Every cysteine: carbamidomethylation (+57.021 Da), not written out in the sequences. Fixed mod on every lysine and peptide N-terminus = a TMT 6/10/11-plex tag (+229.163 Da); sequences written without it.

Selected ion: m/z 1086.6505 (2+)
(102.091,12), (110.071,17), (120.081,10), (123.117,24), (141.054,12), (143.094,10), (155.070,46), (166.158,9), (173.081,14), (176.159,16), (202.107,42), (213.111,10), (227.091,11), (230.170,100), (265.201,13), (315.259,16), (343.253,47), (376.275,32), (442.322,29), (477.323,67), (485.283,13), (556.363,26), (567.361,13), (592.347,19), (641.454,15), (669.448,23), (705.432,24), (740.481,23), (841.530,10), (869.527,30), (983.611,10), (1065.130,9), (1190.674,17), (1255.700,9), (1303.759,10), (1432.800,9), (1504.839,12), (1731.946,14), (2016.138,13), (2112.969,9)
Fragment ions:
- whole tag, 230.17
- a1, 315.26
- b1, 343.25
- y1, 376.28
- b2, 442.32
- y2, 477.32
- b3, 556.36
- y3, 592.35
- a4, 641.45
- b4, 669.45
- y4, 705.43
- b5, 740.48
- a6, 841.53
- b6, 869.53
- y9, 1190.67
- b10, 1255.70
- y10, 1303.76
- y11, 1432.80
Top candidate: LVNLAELGSELVLDTK - 99%
Precursor mass error: +2.1 ppm; Intensity explained: 60%; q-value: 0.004; Protein: FAS1 domain-containing protein (NEMVEDRAFT_v1g238669, A7RJ38); Protein positions: 134-149; Order taken from the database: G8-E10, L11-V12

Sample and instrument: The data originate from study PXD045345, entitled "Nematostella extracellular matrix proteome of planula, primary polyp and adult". The biological source of the sample is Nematostella vectensis. Cleaved with trypsin. Source instrument: Q Exactive.